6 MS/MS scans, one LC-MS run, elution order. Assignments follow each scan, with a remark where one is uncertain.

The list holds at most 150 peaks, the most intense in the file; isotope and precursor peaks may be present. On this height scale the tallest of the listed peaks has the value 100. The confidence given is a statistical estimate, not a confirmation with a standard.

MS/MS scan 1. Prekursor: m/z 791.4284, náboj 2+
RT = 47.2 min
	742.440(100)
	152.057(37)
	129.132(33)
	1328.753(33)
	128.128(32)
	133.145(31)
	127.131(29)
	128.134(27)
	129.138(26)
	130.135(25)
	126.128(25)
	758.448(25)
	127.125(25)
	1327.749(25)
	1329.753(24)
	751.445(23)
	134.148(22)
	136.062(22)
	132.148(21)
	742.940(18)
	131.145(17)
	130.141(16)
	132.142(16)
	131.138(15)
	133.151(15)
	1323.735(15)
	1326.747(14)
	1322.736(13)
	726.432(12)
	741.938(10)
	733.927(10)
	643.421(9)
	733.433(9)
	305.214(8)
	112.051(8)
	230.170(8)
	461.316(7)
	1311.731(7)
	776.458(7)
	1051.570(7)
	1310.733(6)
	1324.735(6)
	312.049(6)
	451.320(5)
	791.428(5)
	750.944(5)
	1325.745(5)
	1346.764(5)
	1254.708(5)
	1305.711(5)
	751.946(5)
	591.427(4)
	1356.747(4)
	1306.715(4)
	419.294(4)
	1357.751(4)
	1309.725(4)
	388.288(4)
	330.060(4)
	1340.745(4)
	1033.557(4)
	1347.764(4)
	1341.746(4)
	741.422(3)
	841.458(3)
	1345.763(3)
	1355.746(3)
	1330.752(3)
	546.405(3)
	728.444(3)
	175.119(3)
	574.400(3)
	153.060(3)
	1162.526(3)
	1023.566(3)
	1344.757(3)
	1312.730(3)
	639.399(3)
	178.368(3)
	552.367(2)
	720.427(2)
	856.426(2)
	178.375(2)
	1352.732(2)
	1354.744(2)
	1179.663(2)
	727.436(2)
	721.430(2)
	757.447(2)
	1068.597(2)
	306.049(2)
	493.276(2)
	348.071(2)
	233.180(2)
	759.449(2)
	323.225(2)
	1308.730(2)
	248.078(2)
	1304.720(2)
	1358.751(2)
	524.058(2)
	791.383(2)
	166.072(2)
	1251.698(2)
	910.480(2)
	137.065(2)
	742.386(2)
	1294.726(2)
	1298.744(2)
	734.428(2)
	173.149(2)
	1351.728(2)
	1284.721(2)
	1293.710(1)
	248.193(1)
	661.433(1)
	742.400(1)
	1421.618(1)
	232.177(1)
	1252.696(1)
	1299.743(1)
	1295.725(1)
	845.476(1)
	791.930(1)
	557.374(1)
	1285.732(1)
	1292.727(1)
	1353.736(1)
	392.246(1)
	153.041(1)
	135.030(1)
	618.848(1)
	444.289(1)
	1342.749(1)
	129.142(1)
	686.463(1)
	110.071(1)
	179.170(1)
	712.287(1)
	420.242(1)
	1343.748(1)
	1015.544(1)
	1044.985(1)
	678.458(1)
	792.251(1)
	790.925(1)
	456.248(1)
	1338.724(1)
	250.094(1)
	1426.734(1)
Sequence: [TMTpro]-RLS[Phospho]DSSTK[TMTpro]
Reliability: confident, 98%
PTMs: a TMTpro tag on the N-terminus, phosphorylation on S3 and a TMTpro tag on K8 | Bonds covered: 7 of 7 | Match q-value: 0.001 | Order not shown by the fragments: none
Explained peaks: precursor-H3PO4++ = 742.440; reporter ion = 129.132; reporter ion = 128.128; reporter ion = 133.145; reporter ion = 127.131; reporter ion = 128.134; reporter ion = 129.138; reporter ion = 130.135; reporter ion = 126.128; b4-H3PO4 = 758.448; reporter ion = 127.125; reporter ion = 134.148; reporter ion = 132.148; precursor-H3PO4++ isotope = 742.940; reporter ion = 131.145; reporter ion = 130.141; reporter ion = 132.142; reporter ion = 131.138; reporter ion = 133.151; y4 = 726.432; b3-H3PO4 = 643.421; intact tag = 305.214; b1 = 461.316; y1 = 451.320; precursor++ = 791.428; b7-H3PO4 = 1033.557; y5 = 841.458; a2 = 546.405; b2 = 574.400; y7-H3PO4 = 1023.566; y3 = 639.399; y2 = 552.367; b4 = 856.426; y4 isotope = 727.436; b4-H3PO4 isotope = 759.449; y6-H3PO4 = 910.480; b5-H3PO4 = 845.476; precursor++ isotope = 791.930; b2-NH3 = 557.374; reporter ion = 129.142

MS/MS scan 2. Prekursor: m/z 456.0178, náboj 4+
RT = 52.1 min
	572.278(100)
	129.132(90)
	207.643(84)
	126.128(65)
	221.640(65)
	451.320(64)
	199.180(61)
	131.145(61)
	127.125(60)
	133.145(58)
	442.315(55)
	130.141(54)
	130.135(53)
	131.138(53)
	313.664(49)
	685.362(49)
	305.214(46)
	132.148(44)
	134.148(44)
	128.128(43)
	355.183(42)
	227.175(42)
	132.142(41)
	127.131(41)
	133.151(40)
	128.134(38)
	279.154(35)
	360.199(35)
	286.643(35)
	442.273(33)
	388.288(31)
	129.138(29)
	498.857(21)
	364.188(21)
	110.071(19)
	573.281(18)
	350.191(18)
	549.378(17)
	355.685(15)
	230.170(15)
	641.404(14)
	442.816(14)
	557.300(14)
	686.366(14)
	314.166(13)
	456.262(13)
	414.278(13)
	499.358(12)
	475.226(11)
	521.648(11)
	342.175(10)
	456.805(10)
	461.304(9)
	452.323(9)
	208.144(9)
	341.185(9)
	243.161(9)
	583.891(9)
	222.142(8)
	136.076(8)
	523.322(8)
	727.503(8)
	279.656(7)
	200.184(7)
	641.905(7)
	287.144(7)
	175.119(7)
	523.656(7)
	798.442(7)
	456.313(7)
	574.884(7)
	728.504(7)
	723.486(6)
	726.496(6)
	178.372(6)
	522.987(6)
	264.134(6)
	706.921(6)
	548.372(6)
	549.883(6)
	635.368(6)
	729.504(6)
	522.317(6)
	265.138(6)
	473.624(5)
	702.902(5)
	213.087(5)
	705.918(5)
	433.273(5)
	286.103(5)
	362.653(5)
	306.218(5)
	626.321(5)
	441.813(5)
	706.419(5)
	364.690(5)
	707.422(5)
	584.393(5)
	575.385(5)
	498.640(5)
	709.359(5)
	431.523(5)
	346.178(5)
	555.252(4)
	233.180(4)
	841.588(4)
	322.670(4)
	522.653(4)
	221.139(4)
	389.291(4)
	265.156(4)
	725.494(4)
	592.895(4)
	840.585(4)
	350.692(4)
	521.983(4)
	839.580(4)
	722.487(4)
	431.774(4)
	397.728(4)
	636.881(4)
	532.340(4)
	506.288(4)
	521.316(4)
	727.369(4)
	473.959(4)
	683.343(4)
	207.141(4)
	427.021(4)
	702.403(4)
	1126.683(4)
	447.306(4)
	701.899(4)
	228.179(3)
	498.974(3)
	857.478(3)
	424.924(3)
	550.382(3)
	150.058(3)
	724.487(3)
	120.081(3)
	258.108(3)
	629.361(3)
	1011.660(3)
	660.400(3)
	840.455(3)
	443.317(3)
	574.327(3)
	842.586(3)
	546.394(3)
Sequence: [TMTpro]-HDS[Phospho]TLK[TMTpro]K[TMTpro]
Reliability: confident, 99%
PTMs: a TMTpro tag on the N-terminus, phosphorylation on S3, a TMTpro tag on K6 and a TMTpro tag on K7 | Bonds covered: 6 of 6 | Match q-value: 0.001 | Order not shown by the fragments: none
Explained peaks: reporter ion = 129.132; reporter ion = 126.128; b1++ = 221.640; y1 = 451.320; reporter ion = 131.145; reporter ion = 127.125; reporter ion = 133.145; y2++ = 442.315; reporter ion = 130.141; reporter ion = 130.135; reporter ion = 131.138; b3-H3PO4++ = 313.664; intact tag = 305.214; reporter ion = 132.148; reporter ion = 134.148; reporter ion = 128.128; reporter ion = 132.142; reporter ion = 127.131; reporter ion = 133.151; reporter ion = 128.134; b2++ = 279.154; b1 = 442.273; reporter ion = 129.138; y3++ = 498.857; b4-H3PO4++ = 364.188; immonium H = 110.071; y4++ = 549.378; y6-H3PO4++ = 641.404; y2++ isotope = 442.816; b2 = 557.300; b3-H3PO4++ isotope = 314.166; a1 = 414.278; y3++ isotope = 499.358; y1 isotope = 452.323; y5-H3PO4++ = 583.891; b1++ isotope = 222.142; b2++ isotope = 279.656; y6-H3PO4++ isotope = 641.905; y4++ isotope = 549.883; b3++ = 362.653; intact tag isotope = 306.218; b3-H3PO4 = 626.321; b4-H3PO4++ isotope = 364.690; y5-H3PO4++ isotope = 584.393; precursor-H3PO4++++ = 431.523; precursor-H3PO4++++ isotope = 431.774; b6-H3PO4++ = 636.881; b4-H3PO4 = 727.369; y4++ 2nd isotope = 550.382; b5-H3PO4 = 840.455; y2++ 2nd isotope = 443.317

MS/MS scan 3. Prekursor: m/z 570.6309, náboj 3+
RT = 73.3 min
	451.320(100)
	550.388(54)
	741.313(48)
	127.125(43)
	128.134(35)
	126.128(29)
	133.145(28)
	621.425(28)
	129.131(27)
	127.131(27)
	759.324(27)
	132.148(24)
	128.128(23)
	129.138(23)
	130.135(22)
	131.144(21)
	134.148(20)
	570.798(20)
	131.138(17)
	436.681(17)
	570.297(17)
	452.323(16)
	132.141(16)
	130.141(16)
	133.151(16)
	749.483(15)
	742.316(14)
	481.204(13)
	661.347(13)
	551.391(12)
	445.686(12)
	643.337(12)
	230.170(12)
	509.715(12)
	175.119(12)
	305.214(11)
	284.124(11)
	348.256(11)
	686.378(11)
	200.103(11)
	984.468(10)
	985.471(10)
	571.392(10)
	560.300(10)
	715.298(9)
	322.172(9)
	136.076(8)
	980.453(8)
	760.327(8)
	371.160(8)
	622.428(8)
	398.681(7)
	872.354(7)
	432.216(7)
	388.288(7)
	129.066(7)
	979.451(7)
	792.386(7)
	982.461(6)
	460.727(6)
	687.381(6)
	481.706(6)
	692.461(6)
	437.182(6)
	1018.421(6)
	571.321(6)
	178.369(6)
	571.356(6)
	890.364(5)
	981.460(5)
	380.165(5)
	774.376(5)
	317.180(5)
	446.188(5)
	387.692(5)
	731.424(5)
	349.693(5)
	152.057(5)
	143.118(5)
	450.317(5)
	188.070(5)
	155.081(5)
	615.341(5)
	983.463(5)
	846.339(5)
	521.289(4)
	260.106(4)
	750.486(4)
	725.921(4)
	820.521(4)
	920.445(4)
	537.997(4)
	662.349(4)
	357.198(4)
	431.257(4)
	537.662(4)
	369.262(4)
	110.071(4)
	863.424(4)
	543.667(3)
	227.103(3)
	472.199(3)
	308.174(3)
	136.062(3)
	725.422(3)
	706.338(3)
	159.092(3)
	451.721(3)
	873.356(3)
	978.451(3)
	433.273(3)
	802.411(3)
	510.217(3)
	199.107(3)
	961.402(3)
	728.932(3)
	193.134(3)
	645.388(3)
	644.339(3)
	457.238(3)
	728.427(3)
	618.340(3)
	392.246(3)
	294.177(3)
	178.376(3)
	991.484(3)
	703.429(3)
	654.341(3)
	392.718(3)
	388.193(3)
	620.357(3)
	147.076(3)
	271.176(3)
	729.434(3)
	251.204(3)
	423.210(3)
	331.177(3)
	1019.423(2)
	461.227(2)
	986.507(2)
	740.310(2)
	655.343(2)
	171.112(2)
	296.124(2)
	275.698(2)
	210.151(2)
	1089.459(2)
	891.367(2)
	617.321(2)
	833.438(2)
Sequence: [TMTpro]-GS[Phospho]ETMAGAAVK[TMTpro]
Reliability: confident, 99%
PTMs: a TMTpro tag on the N-terminus, phosphorylation on S2 and a TMTpro tag on K11 | Bonds covered: 7 of 10 | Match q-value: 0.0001 | Order not shown by the fragments: G1-T4
Explained peaks: y1 = 451.320; y2 = 550.388; b4-H2O = 741.313; reporter ion = 127.125; reporter ion = 128.134; reporter ion = 126.128; reporter ion = 133.145; y3 = 621.425; reporter ion = 129.131; reporter ion = 127.131; b4 = 759.324; reporter ion = 132.148; reporter ion = 128.128; reporter ion = 129.138; reporter ion = 130.135; reporter ion = 131.144; reporter ion = 134.148; reporter ion = 131.138; y1 isotope = 452.323; reporter ion = 132.141; reporter ion = 130.141; reporter ion = 133.151; y5 = 749.483; b4-H2O isotope = 742.316; b4-H3PO4 = 661.347; y2 isotope = 551.391; intact tag = 305.214; int AGA = 200.103; b3-H3PO4 = 560.300; b4 isotope = 760.327; y3 isotope = 622.428; b5-H2O = 872.354; int AG = 129.066; b5-H3PO4 = 792.386; y4 = 692.461; b7 = 1018.421; b5 = 890.364; int AV-CO = 143.118; int MAG = 260.106; y5 isotope = 750.486; y6 = 820.521; b7-H3PO4 = 920.445; b4-H3PO4 isotope = 662.349; b2-H3PO4 = 431.257; b6-H3PO4 = 863.424; b5-H2O isotope = 873.356; b6 = 961.402; b8-H3PO4 = 991.484; b7 isotope = 1019.423; int AV = 171.112; y2++ = 275.698; b8 = 1089.459; b5 isotope = 891.367

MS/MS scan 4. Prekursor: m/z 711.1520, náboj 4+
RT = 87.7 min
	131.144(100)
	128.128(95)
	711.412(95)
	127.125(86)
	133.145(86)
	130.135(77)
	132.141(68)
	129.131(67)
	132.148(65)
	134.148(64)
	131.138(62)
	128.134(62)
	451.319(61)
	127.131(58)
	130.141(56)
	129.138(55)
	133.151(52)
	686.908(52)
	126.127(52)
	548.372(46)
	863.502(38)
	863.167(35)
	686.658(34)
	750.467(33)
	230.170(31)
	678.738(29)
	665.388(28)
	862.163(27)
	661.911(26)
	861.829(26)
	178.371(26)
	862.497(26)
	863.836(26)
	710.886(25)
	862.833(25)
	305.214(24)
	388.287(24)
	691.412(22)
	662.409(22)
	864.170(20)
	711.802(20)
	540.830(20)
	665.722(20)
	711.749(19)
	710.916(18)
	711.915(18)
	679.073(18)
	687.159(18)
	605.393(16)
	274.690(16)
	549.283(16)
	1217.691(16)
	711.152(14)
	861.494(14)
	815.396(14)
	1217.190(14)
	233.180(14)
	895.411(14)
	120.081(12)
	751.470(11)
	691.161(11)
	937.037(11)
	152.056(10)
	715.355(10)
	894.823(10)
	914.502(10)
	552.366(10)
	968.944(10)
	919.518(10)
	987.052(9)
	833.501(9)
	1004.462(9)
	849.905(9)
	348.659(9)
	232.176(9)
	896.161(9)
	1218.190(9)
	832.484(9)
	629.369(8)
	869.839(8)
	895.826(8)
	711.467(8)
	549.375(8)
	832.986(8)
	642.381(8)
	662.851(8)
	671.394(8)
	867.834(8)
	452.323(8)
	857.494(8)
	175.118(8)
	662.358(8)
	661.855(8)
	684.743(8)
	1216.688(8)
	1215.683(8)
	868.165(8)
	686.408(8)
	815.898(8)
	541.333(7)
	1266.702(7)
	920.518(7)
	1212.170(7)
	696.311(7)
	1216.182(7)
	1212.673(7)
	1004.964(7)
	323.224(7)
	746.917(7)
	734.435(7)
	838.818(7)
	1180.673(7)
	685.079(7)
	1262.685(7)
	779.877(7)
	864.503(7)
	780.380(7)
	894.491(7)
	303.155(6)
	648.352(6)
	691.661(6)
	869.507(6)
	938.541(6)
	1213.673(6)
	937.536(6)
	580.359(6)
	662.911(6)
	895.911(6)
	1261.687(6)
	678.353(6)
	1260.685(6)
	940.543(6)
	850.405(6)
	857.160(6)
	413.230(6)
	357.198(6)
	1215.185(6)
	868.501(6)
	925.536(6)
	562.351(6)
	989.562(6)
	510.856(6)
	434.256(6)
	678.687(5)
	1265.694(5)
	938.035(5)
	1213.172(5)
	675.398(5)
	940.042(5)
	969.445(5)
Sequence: [TMTpro]-EDVK[TMTpro]PWEK[TMTpro]S[Phospho]PTTK[TMTpro]
Reliability: confident, 99%
PTMs: a TMTpro tag on the N-terminus, a TMTpro tag on K4, a TMTpro tag on K8, phosphorylation on S9 and a TMTpro tag on K13 | Bonds covered: 9 of 12 | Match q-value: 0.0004 | Order not shown by the fragments: P5-E7, P10-T11
Explained peaks: reporter ion = 131.144; reporter ion = 128.128; reporter ion = 127.125; reporter ion = 133.145; reporter ion = 130.135; reporter ion = 132.141; reporter ion = 129.131; reporter ion = 132.148; reporter ion = 134.148; reporter ion = 131.138; reporter ion = 128.134; y1 = 451.319; reporter ion = 127.131; reporter ion = 130.141; reporter ion = 129.138; reporter ion = 133.151; precursor-H3PO4++++ isotope = 686.908; reporter ion = 126.127; precursor-H3PO4++++ = 686.658; y4 = 750.467; intact tag = 305.214; b4++ = 540.830; precursor-H3PO4++++ 2nd isotope = 687.159; b2 = 549.283; precursor++++ = 711.152; y4 isotope = 751.470; y2 = 552.366; y9-H3PO4++ = 832.484; y9-H3PO4++ isotope = 832.986; b8+++ = 642.381; y1 isotope = 452.323; b4++ isotope = 541.333; b7++ = 746.917; b3 = 648.352; b1 = 434.256

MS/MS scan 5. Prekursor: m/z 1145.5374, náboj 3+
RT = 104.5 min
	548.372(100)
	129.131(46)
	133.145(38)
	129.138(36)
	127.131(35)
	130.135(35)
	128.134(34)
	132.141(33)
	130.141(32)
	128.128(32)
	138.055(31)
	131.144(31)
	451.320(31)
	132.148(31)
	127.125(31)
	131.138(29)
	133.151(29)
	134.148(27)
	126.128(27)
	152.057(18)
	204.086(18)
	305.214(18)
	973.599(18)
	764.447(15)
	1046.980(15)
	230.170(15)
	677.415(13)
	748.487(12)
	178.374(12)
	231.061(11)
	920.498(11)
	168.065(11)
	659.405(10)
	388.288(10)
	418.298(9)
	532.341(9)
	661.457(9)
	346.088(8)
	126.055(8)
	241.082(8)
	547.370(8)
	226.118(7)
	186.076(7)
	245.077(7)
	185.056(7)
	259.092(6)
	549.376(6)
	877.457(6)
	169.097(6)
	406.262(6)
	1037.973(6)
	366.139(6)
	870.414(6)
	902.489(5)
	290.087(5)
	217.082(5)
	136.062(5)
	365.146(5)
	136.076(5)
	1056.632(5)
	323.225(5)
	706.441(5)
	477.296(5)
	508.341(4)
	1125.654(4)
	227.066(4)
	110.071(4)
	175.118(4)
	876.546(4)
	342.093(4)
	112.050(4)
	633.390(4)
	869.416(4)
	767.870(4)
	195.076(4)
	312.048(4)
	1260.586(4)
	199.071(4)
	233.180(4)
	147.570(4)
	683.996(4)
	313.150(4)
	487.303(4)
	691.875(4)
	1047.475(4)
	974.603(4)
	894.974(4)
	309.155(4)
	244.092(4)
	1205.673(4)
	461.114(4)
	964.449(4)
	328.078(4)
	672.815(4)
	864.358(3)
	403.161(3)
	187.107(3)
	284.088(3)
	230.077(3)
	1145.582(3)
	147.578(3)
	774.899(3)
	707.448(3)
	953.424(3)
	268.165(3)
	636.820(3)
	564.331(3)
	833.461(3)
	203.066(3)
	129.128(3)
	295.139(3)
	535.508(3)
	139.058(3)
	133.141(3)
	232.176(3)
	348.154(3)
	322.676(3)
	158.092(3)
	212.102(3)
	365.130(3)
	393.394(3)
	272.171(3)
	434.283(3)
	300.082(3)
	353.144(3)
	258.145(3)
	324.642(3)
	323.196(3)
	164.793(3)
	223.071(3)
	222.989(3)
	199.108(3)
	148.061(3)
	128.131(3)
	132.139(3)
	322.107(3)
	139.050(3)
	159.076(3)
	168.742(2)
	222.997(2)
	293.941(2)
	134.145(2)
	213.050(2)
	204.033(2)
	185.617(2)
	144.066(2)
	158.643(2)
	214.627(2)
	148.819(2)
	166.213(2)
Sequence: [TMTpro]-TASISSS[Phospho]PSEGTPAVGSYGC[Carbamidomethyl]T[Phospho]PQSLPK[TMTpro]
Reliability: possible, 50%
Other contenders: [TMTpro]-TASISS[Phospho]SPSEGTPAVGSYGC[Carbamidomethyl]T[Phospho]PQSLPK[TMTpro] - unlikely, 20%; [TMTpro]-TASISSSPSEGT[Phospho]PAVGSYGC[Carbamidomethyl]T[Phospho]PQSLPK[TMTpro] - unlikely, 5%; [TMTpro]-TASISSS[Phospho]PSEGT[Phospho]PAVGSYGC[Carbamidomethyl]TPQSLPK[TMTpro] - unlikely, 5%
The doubt is over which residue is modified.
Explained peaks, assuming the first: y2 = 548.372; reporter ion = 129.131; reporter ion = 133.145; reporter ion = 129.138; reporter ion = 127.131; reporter ion = 130.135; reporter ion = 128.134; reporter ion = 132.141; reporter ion = 130.141; reporter ion = 128.128; reporter ion = 131.144; y1 = 451.320; reporter ion = 132.148; reporter ion = 127.125; reporter ion = 131.138; reporter ion = 133.151; reporter ion = 134.148; reporter ion = 126.128; intact tag = 305.214; y6 = 973.599; b5 = 764.447; b4 = 677.415; y4 = 748.487; b7-H3PO4 = 920.498; b4-H2O = 659.405; y3 = 661.457; y2 isotope = 549.376; b1 = 406.262; int GSYG = 365.146; immonium Y = 136.076; y7-H3PO4 = 1056.632; b2 = 477.296; y5 = 876.546; y10++ = 767.870; int PQS = 313.150; y6++ = 487.303; y6 isotope = 974.603; int PAV = 268.165; b3 = 564.331; b6-H2O = 833.461; reporter ion = 129.128; int PQS-H2O = 295.139; reporter ion = 133.141; reporter ion = 128.131; reporter ion = 132.139; reporter ion = 134.145

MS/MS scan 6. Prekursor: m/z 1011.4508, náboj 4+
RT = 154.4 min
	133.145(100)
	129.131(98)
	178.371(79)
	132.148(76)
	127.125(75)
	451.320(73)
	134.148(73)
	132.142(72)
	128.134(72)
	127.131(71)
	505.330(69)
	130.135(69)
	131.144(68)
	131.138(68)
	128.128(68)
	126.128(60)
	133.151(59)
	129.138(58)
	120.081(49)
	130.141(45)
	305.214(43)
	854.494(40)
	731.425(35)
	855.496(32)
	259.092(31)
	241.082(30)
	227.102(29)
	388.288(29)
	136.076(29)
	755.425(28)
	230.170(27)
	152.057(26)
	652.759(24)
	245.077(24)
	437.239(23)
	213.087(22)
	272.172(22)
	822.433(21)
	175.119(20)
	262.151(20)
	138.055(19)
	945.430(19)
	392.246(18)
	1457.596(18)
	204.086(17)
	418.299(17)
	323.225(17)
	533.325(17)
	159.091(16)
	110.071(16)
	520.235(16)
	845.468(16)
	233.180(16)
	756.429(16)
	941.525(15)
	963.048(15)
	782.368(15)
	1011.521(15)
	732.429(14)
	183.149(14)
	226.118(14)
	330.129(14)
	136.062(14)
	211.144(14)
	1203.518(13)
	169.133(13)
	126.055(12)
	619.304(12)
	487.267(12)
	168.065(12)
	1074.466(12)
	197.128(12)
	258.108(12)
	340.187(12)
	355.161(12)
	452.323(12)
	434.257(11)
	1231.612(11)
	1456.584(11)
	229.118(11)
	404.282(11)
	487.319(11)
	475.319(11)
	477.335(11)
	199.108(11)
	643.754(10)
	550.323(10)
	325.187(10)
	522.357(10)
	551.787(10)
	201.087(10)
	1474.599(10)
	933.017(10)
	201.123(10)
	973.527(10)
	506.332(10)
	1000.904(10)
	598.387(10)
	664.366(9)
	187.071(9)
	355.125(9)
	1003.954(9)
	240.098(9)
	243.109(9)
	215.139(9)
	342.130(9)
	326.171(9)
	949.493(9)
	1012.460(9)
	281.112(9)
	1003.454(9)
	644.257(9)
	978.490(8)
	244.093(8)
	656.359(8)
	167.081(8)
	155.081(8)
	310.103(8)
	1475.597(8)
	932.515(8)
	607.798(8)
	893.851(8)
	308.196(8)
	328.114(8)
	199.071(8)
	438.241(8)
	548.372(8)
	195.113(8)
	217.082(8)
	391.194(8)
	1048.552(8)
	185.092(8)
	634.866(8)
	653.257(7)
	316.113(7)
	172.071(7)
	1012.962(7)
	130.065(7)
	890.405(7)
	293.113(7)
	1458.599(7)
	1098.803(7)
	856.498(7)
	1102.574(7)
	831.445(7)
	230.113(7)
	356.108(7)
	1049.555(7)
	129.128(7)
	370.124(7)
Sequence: [TMTpro]-SLPENQEEAEEVFDPPIELSS[Phospho]DEEYYVEESR
Reliability: possible, 50%
Other contenders: [TMTpro]-SLPENQEEAEEVFDPPIELS[Phospho]SDEEYYVEESR - possible, 50%
The doubt is over which residue is modified.
Explained peaks, assuming the first: reporter ion = 133.145; reporter ion = 129.131; reporter ion = 132.148; reporter ion = 127.125; reporter ion = 134.148; reporter ion = 132.142; reporter ion = 128.134; reporter ion = 127.131; b2 = 505.330; reporter ion = 130.135; reporter ion = 131.144; reporter ion = 131.138; reporter ion = 128.128; reporter ion = 126.128; reporter ion = 133.151; reporter ion = 129.138; immonium F = 120.081; reporter ion = 130.141; intact tag = 305.214; b4 = 731.425; immonium Y = 136.076; int PPIE = 437.239; y1 = 175.119; y2 = 262.151; y7 = 945.430; b1 = 392.246; y4 = 520.235; b5 = 845.468; y6 = 782.368; b4 isotope = 732.429; int EEA = 330.129; y9 = 1203.518; y5 = 619.304; y8 = 1074.466; int LPE = 340.187; b8 = 1231.612; b2-H2O = 487.319; a2 = 477.335; int PPIEL = 550.323; y12-H3PO4 = 1474.599; b6 = 973.527; b2 isotope = 506.332; y12-H3PO4 isotope = 1475.597; int PPI = 308.196; int PPIE isotope = 438.241; y3 = 391.194; b7 = 1102.574; reporter ion = 129.128

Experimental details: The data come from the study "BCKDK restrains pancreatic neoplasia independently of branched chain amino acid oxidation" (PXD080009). Taxon: Mus musculus. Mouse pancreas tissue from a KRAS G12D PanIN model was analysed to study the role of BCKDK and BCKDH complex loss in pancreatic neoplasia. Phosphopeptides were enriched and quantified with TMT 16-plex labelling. Recorded for this sample: material: pancreas tissue; extract: phosphopeptide enrichment (Fe-NTA). The proteins were cleaved with trypsin. Instrument and fragmentation method: Orbitrap Fusion Lumos, HCD.